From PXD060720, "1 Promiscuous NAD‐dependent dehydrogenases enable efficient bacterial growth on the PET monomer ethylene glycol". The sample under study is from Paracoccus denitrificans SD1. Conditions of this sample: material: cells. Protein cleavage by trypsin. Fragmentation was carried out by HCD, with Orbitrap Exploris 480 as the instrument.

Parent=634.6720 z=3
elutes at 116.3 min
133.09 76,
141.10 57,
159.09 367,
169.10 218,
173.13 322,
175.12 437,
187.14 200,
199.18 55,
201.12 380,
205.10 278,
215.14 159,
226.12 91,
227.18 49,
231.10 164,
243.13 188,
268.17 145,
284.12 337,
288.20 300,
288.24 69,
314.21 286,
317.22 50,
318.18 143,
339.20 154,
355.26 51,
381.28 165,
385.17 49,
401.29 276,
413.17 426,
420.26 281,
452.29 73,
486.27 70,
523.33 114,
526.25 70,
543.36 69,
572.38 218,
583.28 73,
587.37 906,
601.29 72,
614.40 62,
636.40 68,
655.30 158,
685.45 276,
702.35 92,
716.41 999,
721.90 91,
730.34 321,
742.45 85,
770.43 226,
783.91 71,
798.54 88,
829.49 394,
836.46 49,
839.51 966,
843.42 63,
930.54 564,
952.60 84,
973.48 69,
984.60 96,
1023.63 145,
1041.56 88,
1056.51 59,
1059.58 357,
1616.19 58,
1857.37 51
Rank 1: FGLPADEIETIEWLIR [confident, 99%]
Mods: none; Error: +0.4 ppm; Bonds covered: 13 of 15; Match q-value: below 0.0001; Protein: Bifunctional uridylyltransferase/uridylyl-removing enzyme (glnD, A1B928); Residues: 570-585; Species: Paracoccus denitrificans
Peak labels:
y5: 716.41
y4: 587.37
y7: 930.54
y1: 175.12
internal PADE: 413.17
y6: 829.49
imm W: 159.09
y8: 1059.58
internal PAD: 284.12
b7: 730.34
y2: 288.20
b2: 205.10
y3: 401.29
internal PA: 169.10
internal TI-CO: 187.14
internal EI: 243.13
internal ET: 231.10
internal TI: 215.14
internal GLPA: 339.20
internal GLP: 268.17
b3: 318.18
a7: 702.35
y8-H2O: 1041.56
b6-H2O: 583.28
b6: 601.29
y13-H2O²⁺: 783.91
internal PADEI: 526.25
b5: 486.27
b8: 843.42
internal PA-CO: 141.10
internal LI-CO: 199.18
internal LI: 227.18